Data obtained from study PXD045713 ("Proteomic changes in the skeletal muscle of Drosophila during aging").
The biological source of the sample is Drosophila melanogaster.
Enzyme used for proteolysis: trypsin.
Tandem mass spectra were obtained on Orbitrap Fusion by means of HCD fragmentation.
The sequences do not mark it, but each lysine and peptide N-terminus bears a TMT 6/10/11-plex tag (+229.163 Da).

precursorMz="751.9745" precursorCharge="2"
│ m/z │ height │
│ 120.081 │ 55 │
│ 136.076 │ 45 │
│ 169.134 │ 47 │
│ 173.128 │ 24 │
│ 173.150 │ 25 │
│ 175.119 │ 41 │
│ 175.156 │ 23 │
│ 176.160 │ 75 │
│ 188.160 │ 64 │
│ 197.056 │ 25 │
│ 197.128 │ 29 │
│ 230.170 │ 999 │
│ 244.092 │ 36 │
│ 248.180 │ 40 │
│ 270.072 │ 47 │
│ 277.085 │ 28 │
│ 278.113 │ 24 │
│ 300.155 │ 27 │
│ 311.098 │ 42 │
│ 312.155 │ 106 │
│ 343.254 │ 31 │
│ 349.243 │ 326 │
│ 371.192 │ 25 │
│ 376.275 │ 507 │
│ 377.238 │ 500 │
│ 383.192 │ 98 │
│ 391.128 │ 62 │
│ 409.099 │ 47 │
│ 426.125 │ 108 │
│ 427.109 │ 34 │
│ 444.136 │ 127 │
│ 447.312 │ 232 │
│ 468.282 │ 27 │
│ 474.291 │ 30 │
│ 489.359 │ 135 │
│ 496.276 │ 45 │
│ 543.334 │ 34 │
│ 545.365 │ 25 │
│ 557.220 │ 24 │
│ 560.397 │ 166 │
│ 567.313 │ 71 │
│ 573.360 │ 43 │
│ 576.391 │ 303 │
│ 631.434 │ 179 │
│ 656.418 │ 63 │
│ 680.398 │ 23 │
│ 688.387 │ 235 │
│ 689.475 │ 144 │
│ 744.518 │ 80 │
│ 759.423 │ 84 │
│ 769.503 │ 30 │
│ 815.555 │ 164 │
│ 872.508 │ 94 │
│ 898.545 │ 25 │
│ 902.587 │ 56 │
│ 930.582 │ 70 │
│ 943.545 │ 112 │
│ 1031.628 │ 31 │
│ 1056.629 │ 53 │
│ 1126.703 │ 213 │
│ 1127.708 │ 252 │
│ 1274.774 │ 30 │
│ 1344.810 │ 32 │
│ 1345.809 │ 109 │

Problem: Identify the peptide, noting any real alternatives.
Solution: FPVDALALAK
P(correct): 0.99
Runners-up: -

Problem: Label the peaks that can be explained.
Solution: 120.081 [Imm-F] | 169.134 [PV-CO internal] | 197.128 [PV internal] | 230.170 [tag ion] | 300.155 [DAL internal] | 312.155 [PVD internal] | 349.243 [a_1] | 371.192 [DALA internal] | 376.275 [y_1] | 377.238 [b_1] | 383.192 [PVDA internal] | 447.312 [y_2] | 474.291 [b_2] | 496.276 [PVDAL internal] | 545.365 [a_3] | 560.397 [y_3] | 567.313 [PVDALA internal] | 573.360 [b_3] | 631.434 [y_4] | 688.387 [b_4] | 744.518 [y_5] | 759.423 [b_5] | 815.555 [y_6] | 872.508 [b_6] | 930.582 [y_7] | 943.545 [b_7] | 1056.629 [b_8] | 1126.703 [y_9] | 1127.708 [y_9 iso1]

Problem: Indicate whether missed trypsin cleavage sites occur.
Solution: None present.